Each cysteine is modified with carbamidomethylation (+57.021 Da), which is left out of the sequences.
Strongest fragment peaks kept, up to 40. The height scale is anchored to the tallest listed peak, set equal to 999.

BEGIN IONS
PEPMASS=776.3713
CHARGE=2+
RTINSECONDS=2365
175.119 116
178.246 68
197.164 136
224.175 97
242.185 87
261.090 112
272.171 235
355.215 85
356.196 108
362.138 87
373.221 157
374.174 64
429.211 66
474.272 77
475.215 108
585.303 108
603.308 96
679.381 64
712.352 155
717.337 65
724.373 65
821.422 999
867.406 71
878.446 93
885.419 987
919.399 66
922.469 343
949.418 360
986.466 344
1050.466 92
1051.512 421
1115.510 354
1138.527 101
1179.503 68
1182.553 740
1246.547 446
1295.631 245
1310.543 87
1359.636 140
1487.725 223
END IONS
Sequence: KLMETPANM[Oxidation]M[Oxidation]TPR
Match confidence: very strong, 99%
Also possible: n/a
Modified residues: oxidation on M9 and oxidation on M10; Molecular formula: C63H110N18O21S3; Matched intensity: 51%; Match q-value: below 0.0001; Protein: Cytosol aminopeptidase (g.23115, A0A1B6EK62); Protein positions: 226-238; Observed mass: 1550.728 Da; Stretches of unproven order: K1-L2, P6-M10
Marked peaks: y1+ at 175.119, b2-H2O+ at 224.175, b2+ at 242.185, y2+ at 272.171, b3-H2O+ at 355.215, b3-NH3+ at 356.196, internal MET at 362.138, b3+ at 373.221, internal LME at 374.174, y8++ at 475.215, b5-H2O+ at 585.303, b5+ at 603.308, y8-CH4SO+ at 885.419, y8+ at 949.418, y9-CH4SO+ at 986.466, y9+ at 1050.466, y10-CH4SO+ at 1115.510, b10+ at 1179.503, y11-CH4SO+ at 1246.547, y11+ at 1310.543, b12-H2O+ at 1359.636

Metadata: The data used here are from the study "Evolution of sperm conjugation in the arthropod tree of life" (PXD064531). Sample details: organism: Cuerna striata; material: spermatostyles (pooled from several males); extract: SDS-PAGE gel slice, in-gel tryptic digest; fraction: gel slice 2. The digesting enzyme was trypsin. Instrument: Orbitrap Fusion Lumos.